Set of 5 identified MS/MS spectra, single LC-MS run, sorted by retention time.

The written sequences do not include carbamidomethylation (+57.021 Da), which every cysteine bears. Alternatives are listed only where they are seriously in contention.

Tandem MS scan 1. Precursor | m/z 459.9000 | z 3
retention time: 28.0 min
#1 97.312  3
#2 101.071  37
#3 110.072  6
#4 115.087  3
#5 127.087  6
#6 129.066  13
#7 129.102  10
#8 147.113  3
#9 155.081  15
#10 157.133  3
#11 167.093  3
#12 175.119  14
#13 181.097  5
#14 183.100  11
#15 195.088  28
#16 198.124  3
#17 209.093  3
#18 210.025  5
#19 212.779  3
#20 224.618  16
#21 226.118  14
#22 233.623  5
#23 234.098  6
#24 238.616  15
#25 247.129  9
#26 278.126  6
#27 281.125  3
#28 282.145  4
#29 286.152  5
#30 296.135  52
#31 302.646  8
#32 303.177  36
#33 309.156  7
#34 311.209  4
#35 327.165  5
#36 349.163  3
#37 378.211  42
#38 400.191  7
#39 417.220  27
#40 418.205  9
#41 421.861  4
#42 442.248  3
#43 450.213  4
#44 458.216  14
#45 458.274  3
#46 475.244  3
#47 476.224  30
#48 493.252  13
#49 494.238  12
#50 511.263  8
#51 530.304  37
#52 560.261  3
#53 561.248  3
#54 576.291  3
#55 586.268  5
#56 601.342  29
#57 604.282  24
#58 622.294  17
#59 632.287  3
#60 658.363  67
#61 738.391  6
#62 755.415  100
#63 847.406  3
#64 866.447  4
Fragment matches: 755.415 y7; 658.363 y6; 296.135 b3; 378.211 y7^2; 101.071 immonium Q; 530.304 y4; 303.177 y2; 476.224 b5-H2O; 601.342 y5; 195.088 b2; 417.220 y3; 604.282 b6-H2O; 622.294 b6; 155.081 int(PG); 238.616 b5-H2O^2; 175.119 y1; 226.118 int(QP); 129.066 int(GA); 494.238 b5; 302.646 b6-H2O^2; 400.191 y3-NH3; 309.156 int(PTQ-H2O); 278.126 b3-H2O; 127.087 int(PG-CO); 110.072 immonium H; 738.391 y7-NH3; 327.165 int(PTQ); 286.152 y2-NH3; 866.447 y8-NH3; 167.093 a2; 847.406 b9; 198.124 int(QP-CO)
Proposed peptide: GHTPTQPGALNQR picked at isotope +1 - 90%
Calculated monoisotopic mass: 1375.6957 Da
Share of listed intensity explained: 79%
Cleavages seen: 10 of 12
Source protein: Basement membrane-specific heparan sulfate proteoglycan core protein (HSPG2, P98160)
Protein positions: 648-660

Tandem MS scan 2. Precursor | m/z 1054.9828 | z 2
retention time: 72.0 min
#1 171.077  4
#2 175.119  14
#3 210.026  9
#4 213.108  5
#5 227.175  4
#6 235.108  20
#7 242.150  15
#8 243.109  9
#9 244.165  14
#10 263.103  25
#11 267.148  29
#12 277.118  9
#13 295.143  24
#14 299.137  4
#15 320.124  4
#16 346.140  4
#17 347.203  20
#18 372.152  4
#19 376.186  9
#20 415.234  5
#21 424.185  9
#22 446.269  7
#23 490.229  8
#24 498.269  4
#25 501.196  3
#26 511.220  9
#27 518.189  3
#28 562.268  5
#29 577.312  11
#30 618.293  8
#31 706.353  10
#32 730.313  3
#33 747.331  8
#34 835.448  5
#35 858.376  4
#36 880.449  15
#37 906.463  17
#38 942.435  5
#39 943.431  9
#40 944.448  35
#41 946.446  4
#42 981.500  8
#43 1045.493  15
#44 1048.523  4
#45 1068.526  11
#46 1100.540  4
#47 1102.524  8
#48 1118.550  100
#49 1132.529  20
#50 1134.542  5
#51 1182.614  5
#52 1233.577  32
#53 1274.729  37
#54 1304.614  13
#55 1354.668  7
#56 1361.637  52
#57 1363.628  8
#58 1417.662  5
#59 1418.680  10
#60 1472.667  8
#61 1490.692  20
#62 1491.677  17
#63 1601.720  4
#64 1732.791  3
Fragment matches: 1118.550 y10; 1361.637 y13; 1233.577 y11; 263.103 b2; 235.108 a2; 347.203 y3; 906.463 y8; 175.119 y1; 1304.614 y12; 577.312 y5; 706.353 y6; 243.109 int(NQ); 376.186 b3; 747.331 b6; 1472.667 y14-H2O; 490.229 b4; 618.293 b5; 446.269 y4; 1100.540 y10-H2O; 1601.720 y15-NH3; 372.152 int(NQE); 1732.791 y16
Proposed peptide: DFLNQEGADPDSIEMVATR picked at isotope +1 - 90%
Calculated monoisotopic mass: 2106.9528 Da
Share of listed intensity explained: 48%
Cleavages seen: 14 of 18
Source protein: Laminin subunit beta-2 (LAMB2, P55268)
Protein positions: 1521-1539

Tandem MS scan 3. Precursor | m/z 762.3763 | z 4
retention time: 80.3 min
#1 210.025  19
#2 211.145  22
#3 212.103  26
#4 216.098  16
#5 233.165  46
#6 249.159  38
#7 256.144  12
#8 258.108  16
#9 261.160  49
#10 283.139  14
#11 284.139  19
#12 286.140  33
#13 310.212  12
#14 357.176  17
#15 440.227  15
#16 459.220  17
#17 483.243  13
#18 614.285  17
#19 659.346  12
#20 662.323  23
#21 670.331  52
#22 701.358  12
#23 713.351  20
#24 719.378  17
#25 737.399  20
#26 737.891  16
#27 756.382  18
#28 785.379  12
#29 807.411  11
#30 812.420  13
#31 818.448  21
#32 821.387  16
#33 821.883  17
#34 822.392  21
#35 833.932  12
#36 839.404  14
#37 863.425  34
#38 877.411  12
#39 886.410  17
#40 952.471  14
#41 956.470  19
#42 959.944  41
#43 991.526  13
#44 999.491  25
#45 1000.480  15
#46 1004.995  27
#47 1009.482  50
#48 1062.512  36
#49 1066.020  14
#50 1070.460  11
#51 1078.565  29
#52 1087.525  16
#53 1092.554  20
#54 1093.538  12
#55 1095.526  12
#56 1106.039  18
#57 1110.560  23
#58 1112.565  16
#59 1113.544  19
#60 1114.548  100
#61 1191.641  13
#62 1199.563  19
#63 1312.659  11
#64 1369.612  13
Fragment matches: 1114.548 y19^2; 1009.482 y17^2; 261.160 b2; 233.165 a2; 959.944 y16^2; 1062.512 y9; 211.145 int(PI); 818.448 b8; 822.392 y14^2+i; 713.351 y6; 1199.563 y10; 1106.039 y19-NH3^2; 719.378 b7; 821.883 y14^2; 614.285 y5; 886.410 y15^2; 357.176 y6^2; 216.098 int(SQ); 1000.480 y17-H2O^2; 1066.020 y18^2; 812.420 y7; 483.243 y4; 877.411 y15-H2O^2; 310.212 int(VPI); 701.358 b7-H2O; 1312.659 y11
Proposed peptide: IFVGSSQVPIVFENTDLHSYVVMNHGR picked at isotope +1 - 90%
Calculated monoisotopic mass: 3044.5178 Da
Share of listed intensity explained: 47%
Cleavages seen: 15 of 26
Source protein: Nidogen-1 (NID1, P14543)
Protein positions: 442-468

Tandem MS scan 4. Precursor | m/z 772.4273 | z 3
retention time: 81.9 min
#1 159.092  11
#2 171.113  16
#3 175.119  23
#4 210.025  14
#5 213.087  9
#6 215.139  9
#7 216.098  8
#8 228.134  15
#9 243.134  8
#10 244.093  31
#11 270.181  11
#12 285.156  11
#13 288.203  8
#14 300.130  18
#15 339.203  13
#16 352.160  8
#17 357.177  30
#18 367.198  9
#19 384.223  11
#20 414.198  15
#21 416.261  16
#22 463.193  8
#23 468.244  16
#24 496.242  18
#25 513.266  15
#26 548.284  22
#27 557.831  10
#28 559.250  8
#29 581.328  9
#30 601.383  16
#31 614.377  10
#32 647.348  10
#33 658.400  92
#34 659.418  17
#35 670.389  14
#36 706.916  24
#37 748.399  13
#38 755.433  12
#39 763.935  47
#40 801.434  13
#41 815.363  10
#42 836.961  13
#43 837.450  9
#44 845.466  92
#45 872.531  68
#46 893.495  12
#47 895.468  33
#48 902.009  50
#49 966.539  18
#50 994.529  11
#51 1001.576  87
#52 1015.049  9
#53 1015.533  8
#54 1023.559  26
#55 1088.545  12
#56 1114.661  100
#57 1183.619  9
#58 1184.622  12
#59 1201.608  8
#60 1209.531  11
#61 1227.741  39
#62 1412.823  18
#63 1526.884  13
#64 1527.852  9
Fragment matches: 1114.661 y10; 658.400 y6; 845.466 y15^2; 1001.576 y9; 872.531 y8; 902.009 y16^2; 763.935 y14^2; 1227.741 y11; 244.093 int(NE); 357.177 int(LNE); 1023.559 y18^2; 706.916 y13^2; 175.119 y1; 966.539 y17^2; 300.130 int(NGQ); 496.242 b5-NH3; 1412.823 y13; 171.113 int(GL); 601.383 y5; 416.261 y3; 414.198 int(GLNE); 228.134 int(LN); 513.266 b5; 836.961 y15-NH3^2; 1184.622 b11-H2O+i; 1088.545 b10; 893.495 y16-NH3^2; 270.181 b3; 285.156 int(GLN); 384.223 b4; 614.377 y11^2; 557.831 y10^2; 1015.049 y18-NH3^2; 1183.619 b11-H2O; 215.139 int(TI); 367.198 b4-NH3; 1201.608 b11; 463.193 int(YNGQ); 216.098 int(NE-CO); 288.203 y2; 243.134 int(EL)
Proposed peptide: VGLNELYNGQILETIGGKQLR - 99%
Calculated monoisotopic mass: 2314.2645 Da
Share of listed intensity explained: 78%
Cleavages seen: 15 of 20
Source protein: Periostin (POSTN, Q15063)
Protein positions: 438-458

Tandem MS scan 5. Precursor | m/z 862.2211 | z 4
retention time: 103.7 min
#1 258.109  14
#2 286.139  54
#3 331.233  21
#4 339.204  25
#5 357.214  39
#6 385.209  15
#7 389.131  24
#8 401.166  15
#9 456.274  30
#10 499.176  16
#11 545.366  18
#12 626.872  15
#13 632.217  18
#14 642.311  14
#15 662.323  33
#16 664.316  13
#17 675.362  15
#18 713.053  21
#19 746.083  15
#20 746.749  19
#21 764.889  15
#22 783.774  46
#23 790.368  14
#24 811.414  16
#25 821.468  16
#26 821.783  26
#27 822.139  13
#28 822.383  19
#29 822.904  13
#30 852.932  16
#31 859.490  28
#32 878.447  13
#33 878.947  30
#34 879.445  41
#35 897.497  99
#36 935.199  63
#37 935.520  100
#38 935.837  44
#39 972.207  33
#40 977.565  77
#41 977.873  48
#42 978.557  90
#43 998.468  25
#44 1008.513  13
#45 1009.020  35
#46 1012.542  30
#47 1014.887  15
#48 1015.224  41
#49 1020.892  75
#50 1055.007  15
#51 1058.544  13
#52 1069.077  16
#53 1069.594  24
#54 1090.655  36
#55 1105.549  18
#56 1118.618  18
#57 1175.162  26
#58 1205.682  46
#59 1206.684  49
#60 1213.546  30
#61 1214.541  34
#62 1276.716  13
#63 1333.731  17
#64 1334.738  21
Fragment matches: 897.497 y24^3; 1020.892 y27^3; 935.199 y25^3; 286.139 b3; 977.873 y26^3; 783.774 y21^3; 357.214 a4; 1012.542 y18^2; 456.274 y8^2; 859.490 y23^3; 1175.162 y21^2; 713.053 y19^3; 1118.618 y20^2; 821.468 y22^3; 1069.077 y19^2; 385.209 b4; 746.083 y20^3; 626.872 y11^2; 401.166 int(DGVE); 675.362 y18^3; 642.311 b6
Proposed peptide: IDGVEQLNNILVIGMTNRPDLIDEALLRPGR picked at isotope +1 - 90%
Calculated monoisotopic mass: 3443.8559 Da
Share of listed intensity explained: 37%
Cleavages seen: 13 of 30
Source protein: Vesicle-fusing ATPase (NSF, P46459)
Protein positions: 358-388

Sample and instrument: This sample is of Homo sapiens origin. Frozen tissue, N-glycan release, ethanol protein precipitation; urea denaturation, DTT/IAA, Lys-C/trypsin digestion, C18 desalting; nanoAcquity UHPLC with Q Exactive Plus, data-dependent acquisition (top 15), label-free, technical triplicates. Sample conditions: material: lung tissue; clinical group: adjacent non-malignant lung tissue; method: nanoLC-MS/MS, Q Exactive Plus, data-dependent, label-free. Enzymatic digestion was performed using trypsin. Note that fragmentation was by HCD.